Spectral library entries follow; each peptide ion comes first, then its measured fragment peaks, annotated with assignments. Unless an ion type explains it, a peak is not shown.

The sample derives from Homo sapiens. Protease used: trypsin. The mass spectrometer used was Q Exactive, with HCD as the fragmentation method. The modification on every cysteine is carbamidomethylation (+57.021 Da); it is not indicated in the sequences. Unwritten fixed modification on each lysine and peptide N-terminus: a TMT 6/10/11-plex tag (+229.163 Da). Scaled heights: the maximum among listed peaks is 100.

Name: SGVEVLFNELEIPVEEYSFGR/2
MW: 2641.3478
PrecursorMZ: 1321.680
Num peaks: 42
120.081 3 imm(F)
158.092 4 y1-NH3
175.119 5 y1
230.170 39 whole tag
232.141 4 y2
289.208 6 a1
317.203 18 b1
326.171 5 int(PVE)
362.183 3 y3-NH3
374.224 27 b2
445.298 30 a3
455.213 5 int(PVEE)
466.243 4 y4
473.293 31 b3
574.340 14 a4
602.336 100 b4
618.278 4 int(PVEEY)
629.303 19 y5
673.408 13 a5
701.404 58 b5
705.306 3 int(PVEEYS)
758.349 14 y6
814.487 40 b6
887.390 8 y7
933.561 3 a7
961.553 15 b7
1075.600 11 b8
1083.511 49 y9
1178.582 3 y10-H2O
1196.598 20 y10
1204.642 16 b9
1313.173 5 precursor-NH3^2
1317.721 10 b10
1325.642 13 y11
1438.727 14 y12
1446.771 23 b11
1559.841 5 b12
1681.818 11 y14
1828.877 12 y15
1829.873 15 y15 iso1
1941.958 11 y16
1942.974 17 y16 iso1
How sure: secure, 99%

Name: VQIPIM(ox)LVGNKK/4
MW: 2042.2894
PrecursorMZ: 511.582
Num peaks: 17
230.170 56 whole tag
301.244 7 a1
329.239 23 b1
376.276 34 y1
424.292 3 y3^2
429.303 6 a2
452.803 57 y4^2
457.297 100 b2
495.580 23 precursor-CH4SO^4
495.831 27 precursor-CH4SO^4 iso1
502.336 18 y5^2
542.387 17 a3
558.878 5 y6^2
570.381 89 b3
667.434 3 b4
780.518 9 b5
904.598 8 y4
How sure: probable, 90%

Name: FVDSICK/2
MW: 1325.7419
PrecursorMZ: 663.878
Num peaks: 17
120.081 7 imm(F)
133.043 2 imm(C(cam))
230.170 100 whole tag
349.243 18 a1
376.275 34 y1
377.238 31 b1
448.312 6 a2
476.306 13 b2
536.306 29 y2
591.333 42 b3
649.389 6 y3
678.363 21 b4
736.422 30 y4
763.452 6 a5
791.450 14 b5
851.450 17 y5
950.518 11 y6
How sure: secure, 99%

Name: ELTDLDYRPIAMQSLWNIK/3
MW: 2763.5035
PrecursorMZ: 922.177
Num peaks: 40
136.076 14 imm(Y)
159.092 13 imm(W)
183.149 13 int(PI-CO)
211.145 6 int(PI)
230.170 91 whole tag
282.182 11 int(PIA)
320.172 7 int(YR)
331.218 20 a1
359.213 54 b1
376.276 73 y1
444.302 7 a2
472.298 20 b2
489.361 23 y2
573.345 12 b3
603.404 26 y3
618.328 11 b8^2
688.372 64 b4
789.483 22 y4
801.456 11 b5
902.569 5 y5
903.574 5 y5 iso1
916.484 98 b6
925.022 59 y13^2
925.524 100 y13^2 iso1
931.984 6 b14^2
932.481 8 b14^2 iso1
988.524 6 b15^2
989.025 11 b15^2 iso1
989.604 9 y6
1039.077 7 y15^2
1039.582 14 y15^2 iso1
1079.553 7 b7
1096.585 6 y16^2
1138.590 7 b17^2
1139.089 14 b17^2 iso1
1218.626 13 b8-NH3
1248.703 5 y8
1319.728 7 y9
1529.865 9 y11
1530.874 11 y11 iso1
How sure: secure, 99%

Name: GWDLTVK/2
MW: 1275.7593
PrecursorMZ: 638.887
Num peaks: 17
159.092 5 imm(W)
230.170 100 whole tag
259.197 9 a1
287.192 23 b1
376.276 60 y1
445.276 11 a2
473.272 10 b2
475.344 22 y2
576.392 19 y3
588.299 85 b3
689.476 32 y4
701.382 16 b4
784.423 6 b5-H2O
802.431 24 b5
804.504 11 y5
901.495 8 b6
990.582 5 y6
How sure: secure, 99%